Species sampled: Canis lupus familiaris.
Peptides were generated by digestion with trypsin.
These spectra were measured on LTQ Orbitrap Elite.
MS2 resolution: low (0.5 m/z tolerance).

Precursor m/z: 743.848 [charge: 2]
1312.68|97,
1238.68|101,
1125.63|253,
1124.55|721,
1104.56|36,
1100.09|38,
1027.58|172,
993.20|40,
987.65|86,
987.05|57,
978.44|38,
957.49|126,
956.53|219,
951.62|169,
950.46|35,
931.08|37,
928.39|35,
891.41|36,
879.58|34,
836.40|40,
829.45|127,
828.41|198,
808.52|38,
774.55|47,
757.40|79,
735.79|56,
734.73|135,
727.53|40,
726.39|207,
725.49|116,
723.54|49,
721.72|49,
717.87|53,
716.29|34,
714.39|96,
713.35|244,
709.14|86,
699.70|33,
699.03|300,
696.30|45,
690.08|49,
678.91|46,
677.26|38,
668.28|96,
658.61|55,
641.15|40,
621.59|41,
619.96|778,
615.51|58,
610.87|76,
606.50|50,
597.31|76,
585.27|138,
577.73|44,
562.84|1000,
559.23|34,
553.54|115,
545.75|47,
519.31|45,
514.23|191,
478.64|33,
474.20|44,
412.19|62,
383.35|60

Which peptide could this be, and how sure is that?
TFNPAQDQC(+57.02)HIR - 99%

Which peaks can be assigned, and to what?
514.23 is b5-NH3 or y8++ | 562.84 is y9++ | 585.27 is y4 | 619.96 is y10++ | 696.30 is y5-NH3 | 713.35 is y5 | 714.39 is y5 iso1 | 734.73 is prec-H2O++ | 757.40 is b7-NH3 | 774.55 is b7 | 828.41 is y6 | 829.45 is y6 iso1 | 956.53 is y7 | 957.49 is y7 iso1 | 1027.58 is y8 | 1124.55 is y9 | 1125.63 is y9 iso1 | 1238.68 is y10 | 1312.68 is b11

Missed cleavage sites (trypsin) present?
Missed sites: 0.

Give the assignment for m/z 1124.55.
m/z 1124.55 is assigned as y9, that is, the last 9 residues (PAQDQCHIR), charge 1+.

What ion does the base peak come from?
Ion y9++ is the peak at m/z 562.84: the last 9 residues (PAQDQCHIR), charge 2+.